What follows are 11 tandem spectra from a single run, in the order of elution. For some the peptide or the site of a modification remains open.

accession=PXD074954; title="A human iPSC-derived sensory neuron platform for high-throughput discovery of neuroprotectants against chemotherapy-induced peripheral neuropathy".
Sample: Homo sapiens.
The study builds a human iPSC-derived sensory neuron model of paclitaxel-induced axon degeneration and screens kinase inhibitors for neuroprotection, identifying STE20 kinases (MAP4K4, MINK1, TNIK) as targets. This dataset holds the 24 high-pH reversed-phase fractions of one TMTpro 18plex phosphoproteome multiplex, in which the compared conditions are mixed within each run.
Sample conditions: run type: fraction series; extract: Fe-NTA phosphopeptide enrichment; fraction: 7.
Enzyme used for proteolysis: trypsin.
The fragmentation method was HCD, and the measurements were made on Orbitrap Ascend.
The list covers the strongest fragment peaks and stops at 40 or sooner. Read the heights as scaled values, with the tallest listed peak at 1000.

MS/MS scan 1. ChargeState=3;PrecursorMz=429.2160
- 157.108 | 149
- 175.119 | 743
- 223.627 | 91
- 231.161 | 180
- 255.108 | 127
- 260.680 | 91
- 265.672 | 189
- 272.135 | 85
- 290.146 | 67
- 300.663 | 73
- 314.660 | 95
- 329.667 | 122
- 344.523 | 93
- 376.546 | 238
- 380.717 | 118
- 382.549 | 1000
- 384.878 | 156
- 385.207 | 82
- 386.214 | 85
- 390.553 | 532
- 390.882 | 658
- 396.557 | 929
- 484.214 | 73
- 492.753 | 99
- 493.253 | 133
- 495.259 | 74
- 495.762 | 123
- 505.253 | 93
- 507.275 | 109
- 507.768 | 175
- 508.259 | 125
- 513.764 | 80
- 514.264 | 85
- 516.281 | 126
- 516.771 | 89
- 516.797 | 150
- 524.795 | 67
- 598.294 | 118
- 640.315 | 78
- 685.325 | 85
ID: [TMTpro]-RS[Phospho]PDRDR
Estimated confidence: near certain, 99%
Matched peaks: 157.108 is y(1)-H2O, 175.119 is y(1), 223.627 is y(3)²⁺, 231.161 is b(1)²⁺, 265.672 is b(2)-H3PO4²⁺, 272.135 is y(2)-H2O, 290.146 is y(2), 314.660 is b(2)²⁺, 329.667 is y(5)²⁺, 396.557 is precursor-H3PO4³⁺, 484.214 is internal-PDRD, 507.275 is b(6)-H3PO4²⁺, 640.315 is y(5)-H2O

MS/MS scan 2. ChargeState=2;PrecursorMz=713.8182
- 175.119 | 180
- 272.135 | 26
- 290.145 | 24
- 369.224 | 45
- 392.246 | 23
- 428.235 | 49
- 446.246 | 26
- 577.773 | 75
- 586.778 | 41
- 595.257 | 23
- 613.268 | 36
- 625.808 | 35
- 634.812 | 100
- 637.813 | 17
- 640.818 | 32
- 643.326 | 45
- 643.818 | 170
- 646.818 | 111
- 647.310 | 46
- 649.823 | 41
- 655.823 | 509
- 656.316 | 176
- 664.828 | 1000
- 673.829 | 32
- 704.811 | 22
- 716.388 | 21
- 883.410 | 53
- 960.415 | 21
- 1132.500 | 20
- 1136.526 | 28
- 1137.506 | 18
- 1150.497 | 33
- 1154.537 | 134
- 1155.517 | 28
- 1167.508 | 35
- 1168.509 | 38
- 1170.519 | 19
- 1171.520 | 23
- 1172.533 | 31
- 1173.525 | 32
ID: [TMTpro]-SGYSS[Phospho]DRDR
Estimated confidence: toss-up, 55%
Close rivals: [TMTpro]-SGYS[Phospho]SDRDR [toss-up, 40%]
The doubt is over which residue is modified.
Matched peaks (top candidate): 175.119 is y(1), 272.135 is y(2)-H2O, 290.145 is y(2), 392.246 is b(1), 428.235 is y(3)-H2O, 446.246 is y(3), 577.773 is b(8)-H3PO4²⁺, 664.828 is precursor-H3PO4²⁺, 704.811 is precursor-H2O²⁺, 883.410 is b(6)-H3PO4, 1154.537 is b(8)-H3PO4

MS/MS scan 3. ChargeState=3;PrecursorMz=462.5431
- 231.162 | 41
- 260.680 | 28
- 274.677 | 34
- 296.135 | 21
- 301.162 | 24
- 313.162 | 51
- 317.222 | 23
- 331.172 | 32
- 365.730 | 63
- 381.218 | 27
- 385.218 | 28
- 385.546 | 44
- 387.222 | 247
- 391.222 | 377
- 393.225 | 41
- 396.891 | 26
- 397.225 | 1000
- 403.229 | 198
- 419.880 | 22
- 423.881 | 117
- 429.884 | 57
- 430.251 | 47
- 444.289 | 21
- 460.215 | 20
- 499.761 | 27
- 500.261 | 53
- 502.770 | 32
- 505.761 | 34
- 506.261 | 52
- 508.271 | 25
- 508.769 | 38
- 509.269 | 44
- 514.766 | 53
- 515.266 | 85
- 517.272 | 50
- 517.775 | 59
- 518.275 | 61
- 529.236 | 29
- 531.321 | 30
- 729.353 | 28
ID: [TMTpro]-RSIS[Phospho]ESS[Phospho]R
Estimated confidence: toss-up, 45%
Close rivals: [TMTpro]-RSIS[Phospho]ES[Phospho]SR [toss-up, 40%]
The doubt is over which residue is modified.
Matched peaks (top candidate): 231.162 is b(1)²⁺, 274.677 is b(2)²⁺, 331.172 is y(3)-H3PO4, 365.730 is b(4)-H3PO4²⁺, 429.884 is precursor-H3PO4³⁺, 430.251 is b(5)-H3PO4²⁺, 460.215 is y(4)-H3PO4, 531.321 is b(2)-NH3

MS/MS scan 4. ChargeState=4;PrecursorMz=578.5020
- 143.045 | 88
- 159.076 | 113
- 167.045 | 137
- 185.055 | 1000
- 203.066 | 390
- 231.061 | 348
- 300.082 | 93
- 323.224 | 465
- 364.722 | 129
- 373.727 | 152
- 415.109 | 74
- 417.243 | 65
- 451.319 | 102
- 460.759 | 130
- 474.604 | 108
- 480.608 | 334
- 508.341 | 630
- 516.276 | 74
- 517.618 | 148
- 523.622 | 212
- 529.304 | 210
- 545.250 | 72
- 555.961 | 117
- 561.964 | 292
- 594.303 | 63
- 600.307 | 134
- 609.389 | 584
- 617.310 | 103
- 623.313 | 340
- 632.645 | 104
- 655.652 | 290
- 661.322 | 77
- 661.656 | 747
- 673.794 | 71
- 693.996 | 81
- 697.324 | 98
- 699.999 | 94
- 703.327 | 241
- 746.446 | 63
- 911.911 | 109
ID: [TMTpro]-DDDS[Phospho]DDESQSSHTGK[TMTpro]
Estimated confidence: toss-up, 60%
Close rivals: [TMTpro]-DDDSDDES[Phospho]QSSHTGK[TMTpro] [long shot, 30%]
The doubt is over which residue is modified.
Matched peaks (top candidate): 364.722 is y(4)-H2O²⁺, 373.727 is y(4)²⁺, 417.243 is y(5)²⁺, 451.319 is y(1), 460.759 is y(6)²⁺, 508.341 is y(2), 516.276 is y(7)-NH3²⁺, 609.389 is y(3), 746.446 is y(4)

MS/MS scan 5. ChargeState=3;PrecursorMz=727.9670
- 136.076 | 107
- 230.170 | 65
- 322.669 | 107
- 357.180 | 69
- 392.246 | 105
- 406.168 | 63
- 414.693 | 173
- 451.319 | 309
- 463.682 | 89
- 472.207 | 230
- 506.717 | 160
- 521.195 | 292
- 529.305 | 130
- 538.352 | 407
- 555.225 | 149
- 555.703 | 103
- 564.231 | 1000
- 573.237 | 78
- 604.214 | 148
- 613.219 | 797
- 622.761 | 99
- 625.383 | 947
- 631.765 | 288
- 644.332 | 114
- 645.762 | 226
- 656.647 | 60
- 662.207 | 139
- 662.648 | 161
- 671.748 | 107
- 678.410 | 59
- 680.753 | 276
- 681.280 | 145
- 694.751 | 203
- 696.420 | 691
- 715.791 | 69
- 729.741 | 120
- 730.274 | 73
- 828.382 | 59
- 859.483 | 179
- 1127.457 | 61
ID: [TMTpro]-SHDS[Phospho]DDS[Phospho]DYASSK[TMTpro]
Estimated confidence: near certain, 99%
Matched peaks: 136.076 is immonium Y, 322.669 is b(3)²⁺, 357.180 is b(4)-H3PO4²⁺, 392.246 is b(1), 406.168 is b(4)²⁺, 414.693 is b(5)-H3PO4²⁺, 451.319 is y(1), 463.682 is b(5)²⁺, 472.207 is b(6)-H3PO4²⁺, 521.195 is b(6)²⁺, 529.305 is b(2), 538.352 is y(2), 555.703 is b(7)-H3PO4²⁺, 613.219 is b(8)-H3PO4²⁺, 625.383 is y(3), 644.332 is b(3), 662.207 is b(8)²⁺, 678.410 is y(4)-H2O, 694.751 is b(9)-H3PO4²⁺, 696.420 is y(4), 730.274 is b(10)-H3PO4²⁺, 828.382 is b(5)-H3PO4, 859.483 is y(5)

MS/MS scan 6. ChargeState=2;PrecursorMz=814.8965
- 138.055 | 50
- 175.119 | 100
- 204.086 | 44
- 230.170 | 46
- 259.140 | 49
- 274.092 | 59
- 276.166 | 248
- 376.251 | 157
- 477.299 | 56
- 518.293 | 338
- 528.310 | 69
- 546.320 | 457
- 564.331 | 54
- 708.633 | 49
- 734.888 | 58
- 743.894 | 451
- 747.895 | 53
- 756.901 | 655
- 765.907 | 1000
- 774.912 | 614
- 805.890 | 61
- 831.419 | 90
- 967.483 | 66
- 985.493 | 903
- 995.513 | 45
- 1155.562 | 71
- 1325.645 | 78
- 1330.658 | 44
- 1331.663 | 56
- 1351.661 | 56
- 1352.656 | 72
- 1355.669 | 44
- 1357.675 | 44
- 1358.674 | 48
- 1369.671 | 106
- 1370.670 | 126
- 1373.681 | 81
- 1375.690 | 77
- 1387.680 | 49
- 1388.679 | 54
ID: [TMTpro]-ATS[Phospho]PGPTDLETR
Estimated confidence: near certain, 99%
Matched peaks: 175.119 is y(1), 259.140 is y(2)-NH3, 276.166 is y(2), 376.251 is b(1), 477.299 is b(2), 518.293 is y(4), 546.320 is b(3)-H3PO4, 765.907 is precursor-H3PO4²⁺, 805.890 is precursor-H2O²⁺, 831.419 is y(7), 967.483 is y(9)-H2O, 985.493 is y(9), 1155.562 is y(11)-H3PO4

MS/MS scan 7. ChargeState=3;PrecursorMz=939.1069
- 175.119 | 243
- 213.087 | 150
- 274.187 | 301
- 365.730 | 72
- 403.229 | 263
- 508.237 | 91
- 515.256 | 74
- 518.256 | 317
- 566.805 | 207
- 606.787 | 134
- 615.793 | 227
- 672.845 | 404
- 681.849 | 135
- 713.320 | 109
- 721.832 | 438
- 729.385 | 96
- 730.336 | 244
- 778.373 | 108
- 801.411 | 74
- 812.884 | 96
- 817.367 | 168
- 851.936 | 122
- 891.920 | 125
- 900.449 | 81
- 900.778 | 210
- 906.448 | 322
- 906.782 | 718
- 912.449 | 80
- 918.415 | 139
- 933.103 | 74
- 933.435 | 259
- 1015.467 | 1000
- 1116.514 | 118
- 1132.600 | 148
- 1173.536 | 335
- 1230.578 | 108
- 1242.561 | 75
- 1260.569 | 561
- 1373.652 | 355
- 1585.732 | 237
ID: [TMTpro]-S[Phospho]RSLSNSNPDISGTPTSPDDEVR
Estimated confidence: likely, 75%
Close rivals: [TMTpro]-SRS[Phospho]LSNSNPDISGTPTSPDDEVR [long shot, 20%]
The doubt is over which residue is modified.
Matched peaks (top candidate): 175.119 is y(1), 213.087 is internal-PD, 274.187 is y(2), 365.730 is b(4)-H3PO4²⁺, 403.229 is y(3), 508.237 is y(9)²⁺, 515.256 is b(6)²⁺, 518.256 is y(4), 566.805 is b(8)-H3PO4²⁺, 606.787 is b(8)-H2O²⁺, 615.793 is b(8)²⁺, 672.845 is b(10)-H3PO4²⁺, 721.832 is b(10)²⁺, 729.385 is b(11)-H3PO4²⁺, 730.336 is y(6), 778.373 is b(11)²⁺, 801.411 is b(13)-H3PO4²⁺, 812.884 is b(12)-H2O²⁺, 817.367 is y(7), 851.936 is b(14)-H3PO4²⁺, 891.920 is b(14)-H2O²⁺, 906.448 is precursor-H3PO4³⁺, 906.782 is precursor-H3PO4³⁺+i, 918.415 is y(8), 933.103 is precursor-H2O³⁺, 933.435 is precursor-NH3³⁺, 1015.467 is y(9), 1116.514 is y(10), 1132.600 is b(8)-H3PO4, 1173.536 is y(11), 1230.578 is b(8), 1242.561 is y(12)-H2O, 1260.569 is y(12), 1373.652 is y(13), 1585.732 is y(15)

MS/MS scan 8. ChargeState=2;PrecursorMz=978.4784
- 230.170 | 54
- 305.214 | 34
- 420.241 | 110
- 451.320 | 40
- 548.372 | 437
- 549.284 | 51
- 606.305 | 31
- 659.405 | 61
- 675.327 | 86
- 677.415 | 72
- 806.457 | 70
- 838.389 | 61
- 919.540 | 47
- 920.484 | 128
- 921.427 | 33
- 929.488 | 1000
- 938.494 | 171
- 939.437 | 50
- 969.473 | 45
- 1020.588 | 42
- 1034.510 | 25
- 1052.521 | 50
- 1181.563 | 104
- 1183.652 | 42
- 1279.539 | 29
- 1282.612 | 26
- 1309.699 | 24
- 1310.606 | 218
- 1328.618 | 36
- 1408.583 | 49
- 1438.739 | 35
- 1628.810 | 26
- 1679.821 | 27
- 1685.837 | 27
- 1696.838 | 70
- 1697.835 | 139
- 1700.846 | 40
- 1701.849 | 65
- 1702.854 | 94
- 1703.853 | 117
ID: [TMTpro]-DEGS[Phospho]YTLEEPK[TMTpro]
Estimated confidence: near certain, 99%
Matched peaks: 305.214 is tag ion, 420.241 is b(1), 451.320 is y(1), 548.372 is y(2), 549.284 is b(2), 606.305 is b(3), 659.405 is y(3)-H2O, 675.327 is b(4)-H3PO4, 677.415 is y(3), 806.457 is y(4), 838.389 is b(5)-H3PO4, 919.540 is y(5), 929.488 is precursor-H3PO4²⁺, 939.437 is b(6)-H3PO4, 969.473 is precursor-H2O²⁺, 1020.588 is y(6), 1052.521 is b(7)-H3PO4, 1181.563 is b(8)-H3PO4, 1183.652 is y(7), 1279.539 is b(8), 1309.699 is y(9)-H3PO4, 1310.606 is b(9)-H3PO4, 1408.583 is b(9), 1438.739 is y(10)-H3PO4

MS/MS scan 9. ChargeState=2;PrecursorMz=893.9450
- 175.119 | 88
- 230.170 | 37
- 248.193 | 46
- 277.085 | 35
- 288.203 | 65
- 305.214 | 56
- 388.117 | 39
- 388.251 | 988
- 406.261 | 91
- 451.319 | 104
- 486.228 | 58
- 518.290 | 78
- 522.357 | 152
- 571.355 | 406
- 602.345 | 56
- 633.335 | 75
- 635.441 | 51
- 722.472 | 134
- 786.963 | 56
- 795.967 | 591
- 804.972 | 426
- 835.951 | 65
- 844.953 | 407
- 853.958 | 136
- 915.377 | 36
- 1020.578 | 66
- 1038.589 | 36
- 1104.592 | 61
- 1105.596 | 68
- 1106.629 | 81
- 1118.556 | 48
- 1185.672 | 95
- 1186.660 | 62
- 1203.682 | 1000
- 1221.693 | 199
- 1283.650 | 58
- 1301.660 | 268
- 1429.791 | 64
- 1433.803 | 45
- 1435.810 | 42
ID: [TMTpro]-T[Phospho]PPLQQS[Phospho]PSVIR
Estimated confidence: very likely, 90%
Matched peaks: 175.119 is y(1), 288.203 is y(2), 305.214 is tag ion, 486.228 is b(1), 571.355 is y(5), 602.345 is y(11)-H3PO4²⁺, 844.953 is precursor-H3PO4²⁺, 1106.629 is y(10)-H3PO4, 1118.556 is b(7)-H3PO4, 1203.682 is y(11)-H3PO4, 1283.650 is y(11)-H2O, 1301.660 is y(11)

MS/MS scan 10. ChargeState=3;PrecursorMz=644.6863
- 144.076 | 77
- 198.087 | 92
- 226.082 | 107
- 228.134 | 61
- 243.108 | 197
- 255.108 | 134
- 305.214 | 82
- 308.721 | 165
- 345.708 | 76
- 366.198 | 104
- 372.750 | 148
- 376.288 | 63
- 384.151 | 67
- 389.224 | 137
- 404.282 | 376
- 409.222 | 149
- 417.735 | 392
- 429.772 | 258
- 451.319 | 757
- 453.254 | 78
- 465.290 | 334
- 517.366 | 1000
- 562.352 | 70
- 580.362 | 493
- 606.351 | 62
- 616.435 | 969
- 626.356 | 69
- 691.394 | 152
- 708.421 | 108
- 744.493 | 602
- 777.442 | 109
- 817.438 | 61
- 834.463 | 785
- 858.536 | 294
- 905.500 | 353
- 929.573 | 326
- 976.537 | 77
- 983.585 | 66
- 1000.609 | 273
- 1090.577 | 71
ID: [TMTpro]-VLVQNAAGS[Phospho]QEK[TMTpro]
Estimated confidence: near certain, 99%
Matched peaks: 228.134 is internal-VQ, 243.108 is internal-QN, 305.214 is tag ion, 345.708 is y(3)-H2O²⁺, 376.288 is a(1), 389.224 is y(4)-H3PO4²⁺, 404.282 is b(1), 417.735 is y(5)-H3PO4²⁺, 451.319 is y(1), 453.254 is y(6)-H3PO4²⁺, 517.366 is b(2), 562.352 is y(2)-H2O, 580.362 is y(2), 616.435 is b(3), 691.394 is y(3)-NH3, 708.421 is y(3), 744.493 is b(4), 777.442 is y(4)-H3PO4, 834.463 is y(5)-H3PO4, 858.536 is b(5), 905.500 is y(6)-H3PO4, 929.573 is b(6), 976.537 is y(7)-H3PO4, 983.585 is b(7)-NH3, 1000.609 is b(7), 1090.577 is y(8)-H3PO4

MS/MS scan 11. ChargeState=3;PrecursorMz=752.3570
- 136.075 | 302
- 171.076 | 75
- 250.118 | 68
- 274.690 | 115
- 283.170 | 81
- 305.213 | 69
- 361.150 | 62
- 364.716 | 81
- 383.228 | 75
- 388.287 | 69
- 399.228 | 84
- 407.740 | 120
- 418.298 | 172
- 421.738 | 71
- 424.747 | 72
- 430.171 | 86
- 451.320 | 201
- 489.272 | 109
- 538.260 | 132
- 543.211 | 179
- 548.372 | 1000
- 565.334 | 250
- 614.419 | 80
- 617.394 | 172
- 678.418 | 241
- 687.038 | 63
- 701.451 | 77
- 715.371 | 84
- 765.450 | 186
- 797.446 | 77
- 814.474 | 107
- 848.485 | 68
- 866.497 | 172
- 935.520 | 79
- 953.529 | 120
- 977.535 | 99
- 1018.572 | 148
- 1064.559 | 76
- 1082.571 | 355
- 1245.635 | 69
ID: [TMTpro]-LM[Oxidation]LSTSEYS[Phospho]QS[Phospho]PK[TMTpro]
Estimated confidence: near certain, 98%
Matched peaks: 136.075 is immonium Y, 274.690 is y(2)²⁺, 305.213 is tag ion, 418.298 is b(1), 451.320 is y(1), 538.260 is y(6)-H3PO4²⁺, 548.372 is y(2), 565.334 is b(2), 614.419 is b(3)-CH4SO, 617.394 is y(3)-H3PO4, 678.418 is b(3), 701.451 is b(4)-CH4SO, 715.371 is y(3), 765.450 is b(4), 848.485 is b(5)-H2O, 866.497 is b(5), 935.520 is b(6)-H2O, 953.529 is b(6), 1018.572 is b(7)-CH4SO, 1064.559 is b(7)-H2O, 1082.571 is b(7), 1245.635 is b(8)